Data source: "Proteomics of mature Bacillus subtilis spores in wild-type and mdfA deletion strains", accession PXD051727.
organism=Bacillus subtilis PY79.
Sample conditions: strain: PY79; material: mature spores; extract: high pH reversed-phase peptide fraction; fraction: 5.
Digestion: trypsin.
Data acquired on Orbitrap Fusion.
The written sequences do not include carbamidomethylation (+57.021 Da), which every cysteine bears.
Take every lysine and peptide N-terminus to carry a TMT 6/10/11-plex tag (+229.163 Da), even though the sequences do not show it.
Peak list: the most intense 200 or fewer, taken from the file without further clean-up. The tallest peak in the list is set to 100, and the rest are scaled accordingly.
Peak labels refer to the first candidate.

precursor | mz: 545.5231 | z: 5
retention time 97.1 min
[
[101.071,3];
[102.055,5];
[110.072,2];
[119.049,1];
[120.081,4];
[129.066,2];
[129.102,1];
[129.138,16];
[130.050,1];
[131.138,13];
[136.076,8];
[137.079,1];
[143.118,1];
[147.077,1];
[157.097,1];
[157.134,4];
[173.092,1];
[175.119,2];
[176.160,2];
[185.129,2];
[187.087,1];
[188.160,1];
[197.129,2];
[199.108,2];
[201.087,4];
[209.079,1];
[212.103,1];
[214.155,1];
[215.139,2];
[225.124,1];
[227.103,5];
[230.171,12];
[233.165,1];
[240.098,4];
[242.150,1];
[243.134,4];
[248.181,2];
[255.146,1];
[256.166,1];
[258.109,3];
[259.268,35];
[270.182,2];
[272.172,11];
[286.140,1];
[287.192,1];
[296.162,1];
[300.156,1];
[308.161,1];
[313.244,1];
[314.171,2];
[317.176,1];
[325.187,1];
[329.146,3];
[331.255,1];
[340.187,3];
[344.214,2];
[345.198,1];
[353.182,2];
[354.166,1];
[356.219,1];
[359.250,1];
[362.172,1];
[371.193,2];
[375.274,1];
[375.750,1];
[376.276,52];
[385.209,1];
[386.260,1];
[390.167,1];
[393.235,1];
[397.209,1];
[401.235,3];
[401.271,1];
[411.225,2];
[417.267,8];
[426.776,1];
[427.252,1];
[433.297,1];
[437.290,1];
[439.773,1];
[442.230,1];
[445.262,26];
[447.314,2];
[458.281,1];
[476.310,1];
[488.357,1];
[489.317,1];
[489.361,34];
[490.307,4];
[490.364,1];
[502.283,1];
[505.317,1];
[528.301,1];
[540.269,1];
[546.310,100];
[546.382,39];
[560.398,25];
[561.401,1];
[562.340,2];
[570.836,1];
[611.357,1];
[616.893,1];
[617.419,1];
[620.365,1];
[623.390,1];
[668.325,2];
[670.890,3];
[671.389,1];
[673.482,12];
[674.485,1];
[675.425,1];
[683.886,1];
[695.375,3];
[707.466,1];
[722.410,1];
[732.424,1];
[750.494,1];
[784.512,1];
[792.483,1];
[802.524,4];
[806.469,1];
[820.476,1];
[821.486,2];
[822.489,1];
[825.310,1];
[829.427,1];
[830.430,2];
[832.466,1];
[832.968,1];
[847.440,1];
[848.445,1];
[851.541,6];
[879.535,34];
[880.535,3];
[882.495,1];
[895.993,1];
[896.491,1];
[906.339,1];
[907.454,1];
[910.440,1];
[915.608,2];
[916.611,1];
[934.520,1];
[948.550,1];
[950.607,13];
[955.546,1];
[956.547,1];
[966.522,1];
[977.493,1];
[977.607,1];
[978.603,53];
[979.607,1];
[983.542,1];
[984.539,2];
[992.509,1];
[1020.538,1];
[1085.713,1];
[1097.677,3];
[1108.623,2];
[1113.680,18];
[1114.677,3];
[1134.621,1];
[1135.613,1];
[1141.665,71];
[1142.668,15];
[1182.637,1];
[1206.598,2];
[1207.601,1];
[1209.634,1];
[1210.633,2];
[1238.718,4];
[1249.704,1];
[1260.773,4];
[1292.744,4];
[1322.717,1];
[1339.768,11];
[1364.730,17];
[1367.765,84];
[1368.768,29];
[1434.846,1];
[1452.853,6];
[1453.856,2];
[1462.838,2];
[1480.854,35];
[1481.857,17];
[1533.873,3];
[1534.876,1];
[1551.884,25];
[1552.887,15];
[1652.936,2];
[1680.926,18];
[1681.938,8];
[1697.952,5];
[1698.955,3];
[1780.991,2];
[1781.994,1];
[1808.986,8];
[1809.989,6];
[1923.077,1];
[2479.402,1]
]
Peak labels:
m/z 376.28: y1 +K
m/z 489.36: y2 +I
m/z 560.40: y3 +A
m/z 673.48: y4 +L
m/z 802.52: y5 +E
m/z 915.61: y6 +L
m/z 393.24: b1 +Y
m/z 750.49: b2 +K
m/z 375.75: b2^2
m/z 879.54: b3 +E
m/z 978.60: b4 +V
m/z 1141.67: b5 +Y
m/z 1238.72: b6 +P
m/z 1367.77: b7 +E
m/z 1480.85: b8 +L
m/z 1551.88: b9 +A
m/z 1680.93: b10 +E
m/z 1808.99: b11 +Q
m/z 359.25: y1-NH3
m/z 784.51: y5-H2O
m/z 1462.84: b8-H2O
m/z 1533.87: b9-H2O
m/z 895.99: b11-H2O^2
m/z 896.49: b11-NH3^2
m/z 851.54: a3
m/z 950.61: a4
m/z 1339.77: a7
m/z 1452.85: a8
m/z 1652.94: a10
m/z 1780.99: a11
m/z 157.13: LA-CO internal
m/z 173.09: AE-CO internal
m/z 185.13: LA internal
m/z 199.11: PE-CO internal
m/z 201.09: AE internal
m/z 214.16: QL-CO internal
m/z 215.14: EL-CO internal
m/z 225.12: EL-H2O internal
m/z 227.10: PE internal
m/z 240.10: EQ-H2O internal
m/z 242.15: QL internal
m/z 243.13: EL internal
m/z 258.11: EQ internal
m/z 296.16: ELA-H2O internal
m/z 314.17: ELA internal
m/z 329.15: AEQ internal
m/z 340.19: PEL internal
m/z 353.18: EQL-H2O internal
m/z 356.22: LEL internal
m/z 371.19: EQL internal
m/z 390.17: YPE internal
m/z 411.23: PELA internal
m/z 427.25: LELA internal
m/z 442.23: LAEQ internal
m/z 540.27: PELAE internal
m/z 668.33: PELAEQ internal
m/z 101.07: imm. Q
m/z 102.06: imm. E
m/z 136.08: imm. Y
m/z 230.17: cleaved tag
m/z 129.14: reporter
m/z 131.14: reporter
m/z 137.08: imm. Y M+1
m/z 490.36: y2 M+1
m/z 561.40: y3 M+1
m/z 674.49: y4 M+1
m/z 880.54: b3 M+1
m/z 916.61: y6 M+1
m/z 979.61: b4 M+1
m/z 1142.67: b5 M+1
m/z 1368.77: b7 M+1
m/z 1453.86: a8 M+1
m/z 1481.86: b8 M+1
m/z 1534.88: b9-H2O M+1
m/z 1552.89: b9 M+1
m/z 1681.94: b10 M+1
m/z 1781.99: a11 M+1
m/z 1809.99: b11 M+1
Rank 1: YKEVYPELAEQLELAIK
Match probability: 99%
Modifications: only the fixed ones
Formula: C119[13C]12H210N23[15N]3O35
Mass error: +0.9 ppm
Matched intensity: 65%
Backbone bonds with an ion: 16 of 16
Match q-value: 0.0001
Organism: Bacillus subtilis
Order not fixed by the main ion series: none